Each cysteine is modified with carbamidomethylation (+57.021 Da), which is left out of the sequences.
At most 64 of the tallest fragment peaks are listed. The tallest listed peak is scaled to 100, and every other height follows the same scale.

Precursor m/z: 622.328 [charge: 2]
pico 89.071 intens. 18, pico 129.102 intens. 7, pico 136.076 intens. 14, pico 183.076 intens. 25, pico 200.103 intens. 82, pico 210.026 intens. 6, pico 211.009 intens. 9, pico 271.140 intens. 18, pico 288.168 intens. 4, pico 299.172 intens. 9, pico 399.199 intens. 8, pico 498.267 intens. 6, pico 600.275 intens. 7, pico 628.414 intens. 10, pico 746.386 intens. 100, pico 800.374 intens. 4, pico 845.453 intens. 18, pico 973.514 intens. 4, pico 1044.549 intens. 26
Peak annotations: 746.386 is y7, 845.453 is y8 +V, 973.514 is y9 +Q, 1044.549 is y10 +A, 200.103 is b2 +AQ, 271.140 is b3 +A, 399.199 is b4 +Q, 498.267 is b5 +V, 129.102 is y1-H2O, 183.076 is b2-NH3, 299.172 is internal AQV
Sequences that fit:
  AQAQVPAM(ox)ANVK, 0.80
  AQAQVPSMANVK, 0.05
Different peptides fit this precursor.
Measured neutral mass: 1242.641 Da

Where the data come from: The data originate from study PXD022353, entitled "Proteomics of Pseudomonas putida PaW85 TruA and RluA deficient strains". Organism of origin: Pseudomonas putida KT2440. The sample: strain: PaW85 (KT2440 isogenic); material: whole cells; genotype: wild type; medium: M9 glucose + casamino acids; time: mid-log phase. Protease used: trypsin. Run on LTQ Orbitrap XL.